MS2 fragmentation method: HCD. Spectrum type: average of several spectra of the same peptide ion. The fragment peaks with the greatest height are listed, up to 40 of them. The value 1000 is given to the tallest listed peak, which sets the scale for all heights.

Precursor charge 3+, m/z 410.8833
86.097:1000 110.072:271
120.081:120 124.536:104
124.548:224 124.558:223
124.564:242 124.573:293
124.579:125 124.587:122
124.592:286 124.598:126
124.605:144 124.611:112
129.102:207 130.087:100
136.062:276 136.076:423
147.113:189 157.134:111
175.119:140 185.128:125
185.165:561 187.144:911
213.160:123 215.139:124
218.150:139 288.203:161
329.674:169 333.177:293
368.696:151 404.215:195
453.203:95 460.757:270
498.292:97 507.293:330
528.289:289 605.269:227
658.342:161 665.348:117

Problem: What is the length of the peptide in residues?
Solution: Length: 11 residues.

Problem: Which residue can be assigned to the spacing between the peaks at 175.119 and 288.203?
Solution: The gap equals 113.084 and corresponds to leucine or isoleucine (L/I), which has a residue mass of 113.084.

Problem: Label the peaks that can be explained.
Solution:
  86.097 imm L/I
  110.072 imm H
  175.119 y_1
  185.165 a_2
  213.160 b_2
  288.203 y_2
  333.177 y_6-H3PO4++
  368.696 y_7-H3PO4++
  404.215 y_8-H3PO4++
  453.203 y_8++
  460.757 y_9-H3PO4++
  528.289 y_5-H3PO4
  665.348 y_6-H3PO4

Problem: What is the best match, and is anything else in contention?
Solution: VIIAAHGNS[Phospho]LR [0.99]